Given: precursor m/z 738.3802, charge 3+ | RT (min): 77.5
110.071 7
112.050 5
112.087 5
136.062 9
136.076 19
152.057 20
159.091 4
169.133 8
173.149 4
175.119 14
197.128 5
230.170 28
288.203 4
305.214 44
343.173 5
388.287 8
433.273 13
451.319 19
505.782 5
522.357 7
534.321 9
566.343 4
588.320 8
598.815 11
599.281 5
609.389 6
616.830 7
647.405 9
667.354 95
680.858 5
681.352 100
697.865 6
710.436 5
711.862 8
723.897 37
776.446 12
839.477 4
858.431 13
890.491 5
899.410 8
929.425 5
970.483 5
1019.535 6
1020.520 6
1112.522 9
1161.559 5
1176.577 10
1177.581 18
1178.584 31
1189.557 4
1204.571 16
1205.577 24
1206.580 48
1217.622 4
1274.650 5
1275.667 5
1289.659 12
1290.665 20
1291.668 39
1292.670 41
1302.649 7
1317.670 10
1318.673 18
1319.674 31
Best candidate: NRAEQWNVNYVETSAK[TMTpro] (confidence 0.90)
Elemental formula: C90[13C]7H150N26[15N]2O31
Calculated monoisotopic mass: 2212.1197 Da
Precursor error: -0.4 ppm
Taxon: Homo sapiens
Assigned peaks: 112.087 [Imm-R-NH3]; 136.076 [Imm-Y]; 159.091 [Imm-W]; 305.214 [tag ion]; 451.319 [y1]; 522.357 [y2]; 609.389 [y3]; 710.436 [y4]; 839.477 [y5]; 899.410 [b7]; 1112.522 [b9]

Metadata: The sample originates from Homo sapiens. The digest was prepared with trypsin. Fragmentation was carried out by HCD, with Orbitrap Exploris 480 as the instrument.